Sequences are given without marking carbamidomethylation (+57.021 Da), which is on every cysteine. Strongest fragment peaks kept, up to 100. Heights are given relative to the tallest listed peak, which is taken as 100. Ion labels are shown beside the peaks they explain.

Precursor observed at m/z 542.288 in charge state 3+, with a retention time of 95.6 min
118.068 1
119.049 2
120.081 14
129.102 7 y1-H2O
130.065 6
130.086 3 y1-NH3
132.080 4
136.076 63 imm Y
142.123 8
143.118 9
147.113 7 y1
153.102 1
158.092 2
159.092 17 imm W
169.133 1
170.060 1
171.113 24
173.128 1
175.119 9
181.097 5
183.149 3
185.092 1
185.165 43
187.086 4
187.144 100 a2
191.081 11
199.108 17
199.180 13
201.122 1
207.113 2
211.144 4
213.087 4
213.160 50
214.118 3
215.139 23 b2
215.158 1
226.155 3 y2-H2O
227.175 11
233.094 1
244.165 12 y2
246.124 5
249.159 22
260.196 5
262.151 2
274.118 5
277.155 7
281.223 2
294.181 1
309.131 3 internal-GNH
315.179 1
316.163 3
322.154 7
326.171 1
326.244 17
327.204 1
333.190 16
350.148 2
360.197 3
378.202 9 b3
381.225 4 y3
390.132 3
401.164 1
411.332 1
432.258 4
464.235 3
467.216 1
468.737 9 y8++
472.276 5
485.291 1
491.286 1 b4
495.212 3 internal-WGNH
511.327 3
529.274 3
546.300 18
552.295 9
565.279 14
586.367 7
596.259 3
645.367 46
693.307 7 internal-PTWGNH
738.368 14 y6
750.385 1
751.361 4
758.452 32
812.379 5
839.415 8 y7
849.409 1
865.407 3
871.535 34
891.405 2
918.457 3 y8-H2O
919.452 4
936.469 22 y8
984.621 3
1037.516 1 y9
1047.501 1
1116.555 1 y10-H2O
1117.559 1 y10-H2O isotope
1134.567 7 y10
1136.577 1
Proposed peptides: {"TIYLPTPTWGNHPK": "firm"}
Formula: C77H113N19O20 | Monoisotopic mass: 1623.8409 Da | Share of listed intensity explained: 36% | Cleavages seen: 10 of 13 | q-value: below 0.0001 | Measured neutral mass: 1623.842 Da | Residues the ladder does not order: T1-I2, W9-N11

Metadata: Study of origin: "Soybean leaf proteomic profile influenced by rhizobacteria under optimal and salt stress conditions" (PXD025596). The analysed material came from Glycine max. Sample conditions: material: leaf; setting: growth chamber, vermiculite; time: 28 days after planting. Protease for the digest: trypsin. Acquisition was done on Q Exactive HF.